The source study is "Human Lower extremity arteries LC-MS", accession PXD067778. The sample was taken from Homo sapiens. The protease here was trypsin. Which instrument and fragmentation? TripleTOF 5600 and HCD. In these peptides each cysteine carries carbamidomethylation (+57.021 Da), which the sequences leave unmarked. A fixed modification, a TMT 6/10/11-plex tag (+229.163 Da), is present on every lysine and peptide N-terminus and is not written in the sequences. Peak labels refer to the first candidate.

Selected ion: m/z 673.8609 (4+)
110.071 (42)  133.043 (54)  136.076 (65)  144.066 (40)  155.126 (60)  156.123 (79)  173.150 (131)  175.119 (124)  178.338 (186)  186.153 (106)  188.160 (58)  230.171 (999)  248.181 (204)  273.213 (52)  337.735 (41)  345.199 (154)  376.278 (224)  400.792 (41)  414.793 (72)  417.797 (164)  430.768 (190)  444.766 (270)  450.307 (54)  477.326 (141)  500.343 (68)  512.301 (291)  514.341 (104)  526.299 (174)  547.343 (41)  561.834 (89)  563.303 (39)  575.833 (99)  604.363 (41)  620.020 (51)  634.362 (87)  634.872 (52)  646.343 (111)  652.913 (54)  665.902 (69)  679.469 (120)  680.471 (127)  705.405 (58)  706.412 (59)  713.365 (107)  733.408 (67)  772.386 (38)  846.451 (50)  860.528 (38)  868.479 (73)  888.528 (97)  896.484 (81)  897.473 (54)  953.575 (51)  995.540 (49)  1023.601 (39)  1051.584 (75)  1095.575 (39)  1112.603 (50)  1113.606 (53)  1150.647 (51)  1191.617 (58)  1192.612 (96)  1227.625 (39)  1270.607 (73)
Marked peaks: 376.278 [y1 +K] | 477.326 [y2 +T] | 417.797 [y3++ +K] | 634.362 [y7++] | 345.199 [b1 +D] | 888.528 [b4 +KGE] | 444.766 [b4++] | 1051.584 [b5 +Y] | 526.299 [b5++] | 1150.647 [b6 +V] | 575.833 [b6++] | 713.365 [b8++ +CD] | 860.528 [a4] | 133.043 [Imm-C(cam)] | 136.076 [Imm-Y] | 230.171 [intact tag]
Proposed peptide: DKGEYVCDCGTDKTK [very high]
Mods: only the fixed ones | Formula: C103[13C]16H194N24[15N]4O37S2 | Theoretical neutral mass: 2691.4019 Da | Error: +4.7 ppm | Cleavages seen: 8 of 14 | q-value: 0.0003 | Protein match: Titin (TTN, Q8WZ42) | Neutral mass: 2691.414 Da